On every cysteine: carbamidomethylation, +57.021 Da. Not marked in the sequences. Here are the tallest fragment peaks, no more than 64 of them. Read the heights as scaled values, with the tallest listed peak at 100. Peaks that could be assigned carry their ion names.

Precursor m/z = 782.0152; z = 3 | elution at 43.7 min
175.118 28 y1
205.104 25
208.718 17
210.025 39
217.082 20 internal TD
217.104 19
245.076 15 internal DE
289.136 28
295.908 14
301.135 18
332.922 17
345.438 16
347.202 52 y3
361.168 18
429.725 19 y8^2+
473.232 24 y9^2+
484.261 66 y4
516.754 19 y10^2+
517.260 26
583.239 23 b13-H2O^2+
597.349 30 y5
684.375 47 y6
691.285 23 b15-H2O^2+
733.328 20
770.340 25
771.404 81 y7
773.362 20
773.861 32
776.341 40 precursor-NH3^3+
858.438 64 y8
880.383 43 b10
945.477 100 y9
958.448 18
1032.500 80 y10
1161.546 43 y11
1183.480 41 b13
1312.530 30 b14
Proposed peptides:
1. GSGGSDKAGYSTDESSSSSLHATR: 90%
Elemental formula: C92H146N30O42; Monoisotopic mass: 2343.0211 Da; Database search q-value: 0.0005; Protein's organism: Homo sapiens; Measured neutral mass: 2343.024 Da

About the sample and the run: Species listed for the study: Homo sapiens and Mus musculus. Proteolytic enzyme: trypsin. Measurements were performed with Q Exactive as the instrument.